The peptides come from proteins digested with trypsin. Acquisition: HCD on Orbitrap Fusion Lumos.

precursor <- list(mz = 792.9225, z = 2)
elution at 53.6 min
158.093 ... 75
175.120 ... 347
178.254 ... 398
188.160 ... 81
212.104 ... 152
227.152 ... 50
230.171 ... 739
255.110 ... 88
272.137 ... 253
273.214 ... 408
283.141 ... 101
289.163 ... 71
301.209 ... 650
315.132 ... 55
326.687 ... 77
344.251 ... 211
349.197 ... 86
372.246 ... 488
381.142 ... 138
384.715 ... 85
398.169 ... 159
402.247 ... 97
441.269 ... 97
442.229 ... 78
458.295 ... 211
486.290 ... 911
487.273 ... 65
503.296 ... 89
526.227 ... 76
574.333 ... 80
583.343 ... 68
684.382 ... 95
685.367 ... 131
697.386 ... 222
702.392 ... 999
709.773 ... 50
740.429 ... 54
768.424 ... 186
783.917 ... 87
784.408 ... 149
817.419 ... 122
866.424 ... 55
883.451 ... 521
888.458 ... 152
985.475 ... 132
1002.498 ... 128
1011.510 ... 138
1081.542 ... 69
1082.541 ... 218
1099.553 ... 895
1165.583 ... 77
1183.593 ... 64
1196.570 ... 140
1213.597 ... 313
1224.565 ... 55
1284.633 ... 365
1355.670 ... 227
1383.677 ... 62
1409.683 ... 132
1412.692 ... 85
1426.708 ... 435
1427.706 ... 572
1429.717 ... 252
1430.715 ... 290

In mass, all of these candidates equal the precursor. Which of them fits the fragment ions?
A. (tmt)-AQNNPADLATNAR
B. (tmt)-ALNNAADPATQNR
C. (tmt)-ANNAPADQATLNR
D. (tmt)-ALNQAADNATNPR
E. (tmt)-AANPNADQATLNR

E
Count of matched b and y ions: 3 for A, 4 for B, 16 for C, 3 for D and 22 for E.

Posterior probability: 0.99
Peaks accounted for:
* 702.392 = y_6
* 486.290 = b_3
* 1099.553 = y_10
* 230.171 = intact tag
* 301.209 = b_1
* 883.451 = b_7
* 372.246 = b_2
* 273.214 = a_1
* 1284.633 = y_12
* 175.120 = y_1
* 1213.597 = y_11
* 272.137 = y_2-17
* 697.386 = b_5
* 1082.541 = b_9
* 458.295 = a_3
* 344.251 = a_2
* 768.424 = b_6
* 398.169 = internal PNAD
* 212.104 = internal NP
* 888.458 = y_8
* 784.408 = precursor-17^2
* 1196.570 = y_11-17
* 1011.510 = b_8
* 985.475 = y_9-17
* 685.367 = y_6-17
* 1002.498 = y_9
* 817.419 = y_7
* 283.141 = internal ANP
* 402.247 = y_3
* 684.382 = y_6-18
* 503.296 = y_4
* 783.917 = precursor-18^2
* 574.333 = y_5
* 1165.583 = b_10-18
* 526.227 = internal PNADQ
* 158.093 = y_1-17
* 289.163 = y_2
* 1081.542 = y_10-18
* 583.343 = b_4
* 1183.593 = b_10
* 315.132 = internal ADQ
* 866.424 = b_7-17
* 740.429 = a_6